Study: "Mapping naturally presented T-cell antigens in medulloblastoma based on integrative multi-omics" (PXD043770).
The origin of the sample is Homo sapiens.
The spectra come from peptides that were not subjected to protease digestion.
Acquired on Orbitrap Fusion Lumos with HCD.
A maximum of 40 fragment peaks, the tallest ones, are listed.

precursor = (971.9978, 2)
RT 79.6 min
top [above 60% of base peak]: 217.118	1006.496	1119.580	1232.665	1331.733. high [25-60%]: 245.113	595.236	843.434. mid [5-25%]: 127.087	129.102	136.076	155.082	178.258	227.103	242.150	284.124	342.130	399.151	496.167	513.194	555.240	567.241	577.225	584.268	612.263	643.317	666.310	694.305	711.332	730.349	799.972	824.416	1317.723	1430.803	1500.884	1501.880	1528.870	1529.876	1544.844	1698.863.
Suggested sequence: GPEDNVVIIYLSRAGNPE, 99%
Elemental formula: C85H135N23O29
Error: +0.7 ppm
Explained intensity: 78%
Backbone bonds with an ion: 12 of 17
Species: Homo sapiens
Labelled peaks: [(245.113, "y2"), (643.317, "y6"), (730.349, "y7"), (843.434, "y8"), (1006.496, "y9"), (1119.580, "y10"), (1232.665, "y11"), (1331.733, "y12"), (1430.803, "y13"), (1544.844, "y14"), (155.082, "b2"), (284.124, "b3"), (399.151, "b4"), (513.194, "b5"), (612.263, "b6"), (711.332, "b7"), (824.416, "b8"), (227.103, "y2-H2O"), (342.130, "y3-NH3"), (496.167, "b5-NH3"), (595.236, "b6-NH3"), (694.305, "b7-NH3"), (127.087, "a2"), (584.268, "a6"), (555.240, "internal PEDNV"), (136.076, "Imm-Y")]